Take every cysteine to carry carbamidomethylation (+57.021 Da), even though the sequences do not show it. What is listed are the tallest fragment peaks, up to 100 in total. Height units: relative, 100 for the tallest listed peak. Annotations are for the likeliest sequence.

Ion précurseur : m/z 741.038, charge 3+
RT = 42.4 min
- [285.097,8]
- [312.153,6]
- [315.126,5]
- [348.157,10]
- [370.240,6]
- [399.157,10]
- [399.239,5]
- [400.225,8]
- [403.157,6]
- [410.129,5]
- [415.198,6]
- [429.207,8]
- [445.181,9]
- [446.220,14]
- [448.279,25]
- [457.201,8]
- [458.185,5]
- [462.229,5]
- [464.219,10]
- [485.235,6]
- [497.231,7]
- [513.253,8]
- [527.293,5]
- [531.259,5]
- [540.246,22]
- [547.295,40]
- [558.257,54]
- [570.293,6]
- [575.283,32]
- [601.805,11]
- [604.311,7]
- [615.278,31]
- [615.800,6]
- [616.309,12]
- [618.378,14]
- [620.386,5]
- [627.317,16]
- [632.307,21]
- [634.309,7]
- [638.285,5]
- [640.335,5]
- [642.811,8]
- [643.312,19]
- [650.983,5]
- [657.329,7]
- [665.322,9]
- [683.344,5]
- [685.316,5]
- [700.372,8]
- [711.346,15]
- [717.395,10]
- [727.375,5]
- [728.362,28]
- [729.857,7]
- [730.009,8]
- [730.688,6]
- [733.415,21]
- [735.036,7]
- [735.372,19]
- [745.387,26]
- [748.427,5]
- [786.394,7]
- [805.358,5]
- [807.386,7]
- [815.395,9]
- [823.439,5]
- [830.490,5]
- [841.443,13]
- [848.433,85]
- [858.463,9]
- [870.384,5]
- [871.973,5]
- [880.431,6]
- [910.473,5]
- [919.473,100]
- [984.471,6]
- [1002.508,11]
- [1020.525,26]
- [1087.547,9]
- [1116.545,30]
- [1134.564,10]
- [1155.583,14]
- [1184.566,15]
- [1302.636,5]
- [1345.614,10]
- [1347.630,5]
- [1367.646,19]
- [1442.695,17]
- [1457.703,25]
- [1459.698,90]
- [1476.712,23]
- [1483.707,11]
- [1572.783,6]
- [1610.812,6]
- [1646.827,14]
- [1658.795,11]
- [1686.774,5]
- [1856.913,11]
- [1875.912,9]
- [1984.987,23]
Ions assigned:
  919.473 y9
  1459.698 y14-NH3
  848.433 y8
  558.257 b5-NH3
  575.283 b5
  615.278 b6-NH3
  1116.545 y11-H2O
  728.362 b7-NH3
  745.387 b7
  1020.525 y10
  448.279 y4
  1476.712 y14
  1984.987 y19-H2O
  733.415 y7
  632.307 b6
  735.372 parent-NH3^3
  1184.566 b11-NH3
  1646.827 y16
  618.378 y6
  841.443 b8-NH3
  1856.913 y18-NH3
  1002.508 y10-H2O
  348.157 b3
  1134.564 y11
  717.395 a7
  1345.614 y13-H2O
  858.463 b8
  1087.547 b10
  815.395 y16-NH3^2
  604.311 a6
  729.857 y14-H2O^2
  786.394 y15-H2O^2
  735.036 parent-H2O^3
  1572.783 y15-NH3
  615.800 y12-H2O^2
  1302.636 b12
  727.375 b7-H2O
Putative peptide: FAENLGILDNNTADDAVTTVK, 99%
Modified residues: none
Theoretical neutral mass: 2220.0910 Da
Intensity explained: 60%
Cleavages seen: 12 of 20
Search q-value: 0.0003
Neutral mass: 2220.092 Da
Peptide ends: one end was not made by the enzyme
Residues whose order the peaks leave open: F1-E3, N4-L5, D9-N10, A16-V17, T18-K21

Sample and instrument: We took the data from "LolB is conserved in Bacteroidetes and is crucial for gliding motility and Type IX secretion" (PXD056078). Sample origin: Flavobacterium johnsoniae. Proteins were digested with trypsin. Note that the instrument was timsTOF Pro.